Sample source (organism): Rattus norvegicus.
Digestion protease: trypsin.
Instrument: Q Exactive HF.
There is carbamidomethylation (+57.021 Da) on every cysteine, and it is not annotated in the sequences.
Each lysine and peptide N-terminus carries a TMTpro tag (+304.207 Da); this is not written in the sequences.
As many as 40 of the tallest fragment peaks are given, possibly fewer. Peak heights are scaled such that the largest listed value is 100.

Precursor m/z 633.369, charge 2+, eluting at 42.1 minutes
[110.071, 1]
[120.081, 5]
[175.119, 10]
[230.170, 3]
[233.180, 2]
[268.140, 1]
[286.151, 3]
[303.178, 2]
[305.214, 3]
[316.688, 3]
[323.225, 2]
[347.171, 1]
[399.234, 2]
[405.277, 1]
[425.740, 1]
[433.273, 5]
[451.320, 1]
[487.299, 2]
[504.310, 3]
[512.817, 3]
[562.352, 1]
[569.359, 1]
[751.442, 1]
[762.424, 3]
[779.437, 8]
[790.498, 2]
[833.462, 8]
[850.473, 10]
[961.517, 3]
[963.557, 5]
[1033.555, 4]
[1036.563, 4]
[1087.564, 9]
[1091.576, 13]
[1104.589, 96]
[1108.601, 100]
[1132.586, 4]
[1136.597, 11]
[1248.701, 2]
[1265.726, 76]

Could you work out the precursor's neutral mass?
1264.723 Da, where the mass equals 2 times (m/z − 1.00728).

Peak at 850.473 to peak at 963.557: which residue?
Gap of 113.084 observed, consistent with residue mass 113.084 for leucine or isoleucine (L/I).

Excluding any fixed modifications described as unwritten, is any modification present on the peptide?
Negative.

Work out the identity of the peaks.
120.081 [F immonium]; 175.119 [y1+]; 286.151 [y2-NH3+]; 303.178 [y2+]; 305.214 [intact tag]; 399.234 [y3-NH3+]; 405.277 [a1+]; 433.273 [b1+]; 487.299 [y4+]; 504.310 [b2+]; 751.442 [a4+]; 762.424 [y6+]; 779.437 [b4+]; 833.462 [y7+]; 850.473 [b5+]; 963.557 [b6+]; 1265.726 [precursor+]

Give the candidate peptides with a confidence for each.
QAQFALQR
Confidence: very strong, 99%
Not ruled out: none close

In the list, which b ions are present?
b1, b2, b4, b5 and b6.